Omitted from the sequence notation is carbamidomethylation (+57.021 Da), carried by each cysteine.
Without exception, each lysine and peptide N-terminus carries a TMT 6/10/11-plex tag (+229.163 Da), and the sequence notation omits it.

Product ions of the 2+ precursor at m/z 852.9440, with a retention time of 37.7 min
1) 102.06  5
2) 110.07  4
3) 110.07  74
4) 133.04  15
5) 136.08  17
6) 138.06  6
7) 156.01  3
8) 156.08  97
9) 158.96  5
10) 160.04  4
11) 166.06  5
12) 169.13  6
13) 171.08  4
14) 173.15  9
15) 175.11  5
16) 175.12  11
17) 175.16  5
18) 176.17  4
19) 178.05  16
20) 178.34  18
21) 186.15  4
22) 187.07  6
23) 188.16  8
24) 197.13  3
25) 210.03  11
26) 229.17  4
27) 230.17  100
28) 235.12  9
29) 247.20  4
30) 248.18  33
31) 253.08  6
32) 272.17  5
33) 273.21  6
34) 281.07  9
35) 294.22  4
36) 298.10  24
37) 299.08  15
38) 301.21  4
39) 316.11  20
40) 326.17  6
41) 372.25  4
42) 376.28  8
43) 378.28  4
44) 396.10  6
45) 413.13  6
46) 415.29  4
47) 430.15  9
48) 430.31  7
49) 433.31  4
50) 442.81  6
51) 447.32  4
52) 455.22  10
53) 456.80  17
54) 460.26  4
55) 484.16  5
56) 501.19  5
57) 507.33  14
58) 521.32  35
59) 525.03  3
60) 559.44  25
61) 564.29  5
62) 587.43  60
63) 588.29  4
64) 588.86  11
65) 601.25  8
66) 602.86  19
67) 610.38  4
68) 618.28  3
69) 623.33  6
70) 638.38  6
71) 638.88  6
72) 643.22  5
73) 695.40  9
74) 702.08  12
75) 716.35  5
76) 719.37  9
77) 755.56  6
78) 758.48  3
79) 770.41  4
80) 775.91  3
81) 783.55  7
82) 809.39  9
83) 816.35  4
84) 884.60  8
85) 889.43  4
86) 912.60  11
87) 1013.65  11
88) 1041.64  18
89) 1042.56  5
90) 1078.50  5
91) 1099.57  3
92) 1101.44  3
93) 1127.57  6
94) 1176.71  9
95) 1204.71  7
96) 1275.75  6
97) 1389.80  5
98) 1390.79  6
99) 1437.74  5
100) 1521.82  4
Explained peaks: 156.08 y1 +H | 316.11 y2 +C | 430.15 y3 +N | 501.19 y4 +A | 587.43 b1 +K | 783.55 b3 +PV | 912.60 b4 +E | 1041.64 b5 +E | 521.32 b5^2+ | 1204.71 b6 +Y | 602.86 b6^2+ | 1275.75 b7 +A | 638.38 b7^2+ | 1389.80 b8 +N | 695.40 b8^2+ | 298.10 y2-18 | 413.13 y3-17 | 484.16 y4-17 | 1101.44 y9-17 | 559.44 a1 | 755.56 a3 | 884.60 a4 | 1013.65 a5 | 1176.71 a6 | 169.13 int(PV-28) | 197.13 int(PV) | 326.17 int(PVE) | 455.22 int(PVEE) | 618.28 int(PVEEY) | 102.06 immonium E | 110.07 immonium H | 133.04 immonium C(cam) | 136.08 immonium Y | 230.17 tag ion | 638.88 b7^2+ M+1
Ranked matches:
- KPVEEYANCH, high, 99%
Elemental formula: C69[13C]8H119N17[15N]2O22S
Calculated monoisotopic mass: 1703.8707 Da
Error: +1.6 ppm
Backbone bonds with an ion: 8 of 9
Taxon: Homo sapiens
Neutral mass: 1703.873 Da

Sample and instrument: The study covers Homo sapiens and Rattus norvegicus. Digested with trypsin. MS/MS on Orbitrap Fusion Lumos, fragmentation by HCD.